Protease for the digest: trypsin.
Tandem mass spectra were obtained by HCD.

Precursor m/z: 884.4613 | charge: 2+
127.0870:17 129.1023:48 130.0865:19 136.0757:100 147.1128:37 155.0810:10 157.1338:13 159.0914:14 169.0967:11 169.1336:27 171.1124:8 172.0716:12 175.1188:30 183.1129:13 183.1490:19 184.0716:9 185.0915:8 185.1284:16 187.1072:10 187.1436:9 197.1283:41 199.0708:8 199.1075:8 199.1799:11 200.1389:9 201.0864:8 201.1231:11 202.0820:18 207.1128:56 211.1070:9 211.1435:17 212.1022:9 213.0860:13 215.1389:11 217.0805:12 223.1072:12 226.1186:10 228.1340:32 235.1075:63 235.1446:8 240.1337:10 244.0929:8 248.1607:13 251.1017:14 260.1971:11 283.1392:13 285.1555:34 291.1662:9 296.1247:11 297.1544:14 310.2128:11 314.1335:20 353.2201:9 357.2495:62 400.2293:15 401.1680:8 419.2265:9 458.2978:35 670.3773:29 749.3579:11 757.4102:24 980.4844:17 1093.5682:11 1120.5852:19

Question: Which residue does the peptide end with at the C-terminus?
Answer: K (lysine).

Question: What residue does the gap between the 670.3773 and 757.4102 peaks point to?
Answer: It works out to 87.0329, which fits serine (S) (residue mass 87.0320).

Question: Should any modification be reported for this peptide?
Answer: No, none to report.

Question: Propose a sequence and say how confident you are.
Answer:
  YAINSVSYISPDTPLK	confident

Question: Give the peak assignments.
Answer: 129.1023 (y1-H2O), 130.0865 (y1-NH3), 136.0757 (imm Y), 147.1128 (y1), 207.1128 (a2), 235.1075 (b2), 260.1971 (y2), 296.1247 (internal PDT-H2O), 314.1335 (internal PDT), 357.2495 (y3), 401.1680 (internal SPDT), 458.2978 (y4), 670.3773 (y6), 757.4102 (y7), 1120.5852 (y10)

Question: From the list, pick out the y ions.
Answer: y1, y2, y3, y4, y6, y7 and y10.

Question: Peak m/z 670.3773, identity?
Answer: You are looking at y6 at m/z 670.3773, which corresponds to the last 6 residues (PDTPLK), charge 1+.

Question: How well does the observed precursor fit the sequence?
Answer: Error in ppm: -0.6 (calculated m/z 884.4618).

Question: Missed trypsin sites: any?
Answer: Count: 0.